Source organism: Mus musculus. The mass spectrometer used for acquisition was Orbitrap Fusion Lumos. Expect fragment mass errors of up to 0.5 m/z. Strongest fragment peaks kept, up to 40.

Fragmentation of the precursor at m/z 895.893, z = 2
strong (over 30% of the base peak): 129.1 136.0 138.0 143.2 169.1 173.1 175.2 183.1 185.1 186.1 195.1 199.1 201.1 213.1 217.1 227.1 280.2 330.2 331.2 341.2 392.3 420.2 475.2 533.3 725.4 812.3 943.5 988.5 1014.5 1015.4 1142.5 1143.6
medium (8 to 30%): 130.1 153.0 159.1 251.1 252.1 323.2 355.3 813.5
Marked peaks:
175.2 y1
475.2 y5
725.4 y7
812.3 y8
943.5 y9
1014.5 y10
1142.5 y11
201.1 b2
183.1 b2-H2O
341.2 b4-H3PO4
173.1 a2
136.0 imm. Y
813.5 y8 isotope
1015.4 y10 isotope
1143.6 y11 isotope
Proposed peptide: EAAS[+79.9663]PLQAMSSYTAAGR [99%]
Modifications: phosphorylation on S4
Formula: C71H116N21O29PS
Share of listed intensity explained: 47%
Bond coverage: 8 of 16
Source protein: Neurolysin, mitochondrial (Nln, Q91YP2)
Residues: 29-45
Taxon: Mus musculus
Measured neutral mass: 1789.771 Da
Stretches of unproven order: E1-A2, A3-L6, S11-Y12, T13-G16